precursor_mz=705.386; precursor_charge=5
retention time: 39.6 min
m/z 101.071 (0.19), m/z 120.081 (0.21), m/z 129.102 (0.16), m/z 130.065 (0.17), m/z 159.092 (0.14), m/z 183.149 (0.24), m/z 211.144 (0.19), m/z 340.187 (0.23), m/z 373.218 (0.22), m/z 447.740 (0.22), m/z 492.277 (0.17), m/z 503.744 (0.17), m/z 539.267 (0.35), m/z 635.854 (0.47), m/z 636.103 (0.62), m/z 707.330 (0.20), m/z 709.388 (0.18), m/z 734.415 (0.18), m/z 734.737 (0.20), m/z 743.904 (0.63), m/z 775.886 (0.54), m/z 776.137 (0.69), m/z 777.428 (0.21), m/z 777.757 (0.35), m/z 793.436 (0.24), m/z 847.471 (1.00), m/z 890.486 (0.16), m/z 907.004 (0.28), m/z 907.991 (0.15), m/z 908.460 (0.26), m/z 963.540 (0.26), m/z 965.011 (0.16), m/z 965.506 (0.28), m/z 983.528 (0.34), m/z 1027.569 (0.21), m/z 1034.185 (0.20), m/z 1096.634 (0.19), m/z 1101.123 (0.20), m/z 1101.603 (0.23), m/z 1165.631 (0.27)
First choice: ESVKSPVQGAPLEFQLNLVPVRDALKSAAESSR
Estimated confidence: highly likely
Mods: none; Calculated mass: 3521.8842 Da; Neutral mass: 3521.894 Da; Order not shown by the fragments: E1-A10, P11-L12, N17-L18, P20-K26, S27-R33
Fragment assignments:
847.471 → y23+++
743.904 → y14++
777.757 → y21+++ isotope
983.528 → b10+
907.004 → y17++
965.506 → b10-H2O+
1165.631 → y21++
963.540 → y18++
793.436 → y15++
183.149 → internal PL-CO
340.187 → internal PLE
447.740 → b9-H2O++
120.081 → imm F
1027.569 → y19++
777.428 → y21+++
1101.123 → y20++
707.330 → y7+
211.144 → internal PL
101.071 → imm Q
709.388 → b7-H2O+
734.415 → y20+++

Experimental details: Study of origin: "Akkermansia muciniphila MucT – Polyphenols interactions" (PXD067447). The origin of the sample is Akkermansia muciniphila ATCC BAA-835. Conditions of this sample: strain: MucT (ATCC BAA-835); material: cells; medium: basal medium; treatment: vehicle control; time: 12 h. Digestion enzyme: trypsin. How were the spectra acquired? On Orbitrap Exploris 480, using HCD.